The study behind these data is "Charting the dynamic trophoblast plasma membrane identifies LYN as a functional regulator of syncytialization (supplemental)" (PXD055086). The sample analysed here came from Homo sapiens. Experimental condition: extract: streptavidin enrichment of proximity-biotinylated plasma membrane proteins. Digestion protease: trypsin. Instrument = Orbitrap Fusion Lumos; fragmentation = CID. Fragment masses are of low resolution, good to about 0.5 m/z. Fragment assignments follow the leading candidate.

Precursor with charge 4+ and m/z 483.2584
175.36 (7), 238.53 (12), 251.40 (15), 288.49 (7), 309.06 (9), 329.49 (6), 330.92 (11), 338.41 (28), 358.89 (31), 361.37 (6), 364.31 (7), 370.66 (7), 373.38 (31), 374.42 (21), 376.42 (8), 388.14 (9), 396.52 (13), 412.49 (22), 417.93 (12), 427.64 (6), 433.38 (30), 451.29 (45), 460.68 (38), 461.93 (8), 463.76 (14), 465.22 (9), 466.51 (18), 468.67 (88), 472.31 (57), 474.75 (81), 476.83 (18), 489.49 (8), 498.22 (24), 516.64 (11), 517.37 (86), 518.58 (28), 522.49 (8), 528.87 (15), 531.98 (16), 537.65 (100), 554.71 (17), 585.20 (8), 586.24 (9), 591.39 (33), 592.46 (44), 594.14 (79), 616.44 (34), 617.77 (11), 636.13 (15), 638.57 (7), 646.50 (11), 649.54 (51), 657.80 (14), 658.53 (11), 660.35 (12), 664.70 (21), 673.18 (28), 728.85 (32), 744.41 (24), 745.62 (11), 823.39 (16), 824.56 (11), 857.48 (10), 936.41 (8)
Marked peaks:
| m/z | ion |
|---|---|
| 175.36 | y1 |
| 330.92 | y5++ |
| 338.41 | y2 |
| 358.89 | y8+++ |
| 388.14 | b2 |
| 396.52 | y9+++ |
| 412.49 | y6++ |
| 468.67 | y7++ |
| 472.31 | y11+++ |
| 498.22 | b7++ |
| 517.37 | b3 |
| 531.98 | b12+++ |
| 537.65 | y8++ |
| 554.71 | b8++ |
| 586.24 | b13+++ or y4-NH3 |
| 594.14 | y9++ |
| 616.44 | b4 |
| 636.13 | b9++ |
| 657.80 | y10++ |
| 660.35 | y5 |
| 664.70 | b10++ |
| 728.85 | b11++ |
| 744.41 | b5 |
| 823.39 | y6 |
| 857.48 | b6 |
| 936.41 | y7 |
Best hit: (+229.16)-ASEVQLHLYGQHYR (99%)
PTMs: a TMT 6/10/11-plex tag on the N-terminus; Matched intensity: 53%; Precursor neutral mass: 1929.004 Da